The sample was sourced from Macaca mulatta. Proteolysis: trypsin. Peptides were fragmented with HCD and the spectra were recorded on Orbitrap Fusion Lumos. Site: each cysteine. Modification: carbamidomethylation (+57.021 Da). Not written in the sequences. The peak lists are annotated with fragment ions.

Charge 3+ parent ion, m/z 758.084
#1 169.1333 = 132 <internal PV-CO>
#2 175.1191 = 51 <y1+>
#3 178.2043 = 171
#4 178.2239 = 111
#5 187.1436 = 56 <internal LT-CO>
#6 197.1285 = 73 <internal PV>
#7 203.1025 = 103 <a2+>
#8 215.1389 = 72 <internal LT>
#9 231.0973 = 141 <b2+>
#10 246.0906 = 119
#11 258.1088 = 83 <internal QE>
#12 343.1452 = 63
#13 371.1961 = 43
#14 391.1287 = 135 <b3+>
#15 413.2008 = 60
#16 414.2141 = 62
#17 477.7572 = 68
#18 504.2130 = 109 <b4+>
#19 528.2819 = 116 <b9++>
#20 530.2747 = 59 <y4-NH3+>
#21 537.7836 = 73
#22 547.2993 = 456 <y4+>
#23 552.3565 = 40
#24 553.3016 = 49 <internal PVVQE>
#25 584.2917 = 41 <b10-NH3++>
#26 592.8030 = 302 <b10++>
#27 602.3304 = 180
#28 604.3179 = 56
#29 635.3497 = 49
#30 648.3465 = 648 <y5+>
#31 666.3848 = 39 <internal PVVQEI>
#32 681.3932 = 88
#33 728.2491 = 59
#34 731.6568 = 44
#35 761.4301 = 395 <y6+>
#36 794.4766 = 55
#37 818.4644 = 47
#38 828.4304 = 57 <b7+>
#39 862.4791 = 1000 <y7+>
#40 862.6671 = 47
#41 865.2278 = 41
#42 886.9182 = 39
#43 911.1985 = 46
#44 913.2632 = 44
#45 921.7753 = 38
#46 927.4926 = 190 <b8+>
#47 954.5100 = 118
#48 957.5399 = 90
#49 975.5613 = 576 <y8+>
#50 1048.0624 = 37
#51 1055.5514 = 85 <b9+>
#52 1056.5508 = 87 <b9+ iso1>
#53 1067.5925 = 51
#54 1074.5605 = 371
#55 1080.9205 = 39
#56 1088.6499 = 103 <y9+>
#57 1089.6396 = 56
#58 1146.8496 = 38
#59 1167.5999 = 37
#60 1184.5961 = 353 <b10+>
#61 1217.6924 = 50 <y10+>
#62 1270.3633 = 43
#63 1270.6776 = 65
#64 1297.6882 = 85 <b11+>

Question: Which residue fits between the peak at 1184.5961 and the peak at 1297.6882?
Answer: The distance between the peaks is 113.0921, which fits the residue mass of leucine or isoleucine (L/I), 113.0841.

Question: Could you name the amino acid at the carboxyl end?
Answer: The residue is arginine (R).

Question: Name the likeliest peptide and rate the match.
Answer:
1. TECIKPVVQEILTITPFQR	very high, 99%

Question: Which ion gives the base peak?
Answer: The ion at m/z 862.4791 is y7+, corresponding to the last 7 residues (TITPFQR), charge 1+.

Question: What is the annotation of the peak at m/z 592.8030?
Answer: The m/z 592.8030 peak is b10++, meaning the first 10 residues (TECIKPVVQE), charge 2+.